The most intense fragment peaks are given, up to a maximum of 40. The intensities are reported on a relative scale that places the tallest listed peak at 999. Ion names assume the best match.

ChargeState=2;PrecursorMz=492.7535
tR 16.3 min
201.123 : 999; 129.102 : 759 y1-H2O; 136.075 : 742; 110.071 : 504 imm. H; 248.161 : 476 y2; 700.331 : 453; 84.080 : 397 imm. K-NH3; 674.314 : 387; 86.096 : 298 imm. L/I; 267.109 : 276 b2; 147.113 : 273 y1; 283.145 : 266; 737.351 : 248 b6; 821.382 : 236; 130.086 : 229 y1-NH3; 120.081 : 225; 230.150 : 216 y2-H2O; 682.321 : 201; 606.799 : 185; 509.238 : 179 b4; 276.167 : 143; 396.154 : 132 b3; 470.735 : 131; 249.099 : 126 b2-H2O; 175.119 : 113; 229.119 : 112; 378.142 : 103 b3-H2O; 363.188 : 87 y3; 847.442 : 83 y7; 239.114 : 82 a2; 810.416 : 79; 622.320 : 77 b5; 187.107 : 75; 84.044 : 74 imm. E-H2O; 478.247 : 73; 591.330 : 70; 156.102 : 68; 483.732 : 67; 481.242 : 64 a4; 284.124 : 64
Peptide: HEEILDTK
Estimated confidence: confident, 99%
Elemental formula: C42H69N11O16; Calculated monoisotopic mass: 983.4924 Da; Intensity explained: 50%; Species: Pisum sativum; Measured neutral mass: 983.492 Da

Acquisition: Sample organism: Lathyrus oleraceus. Experimental condition: material: chloroplast membrane fraction; extract: sucrose gradient membrane fraction, in-gel tryptic digest. Proteolysis: trypsin. The spectra were recorded on Orbitrap Eclipse.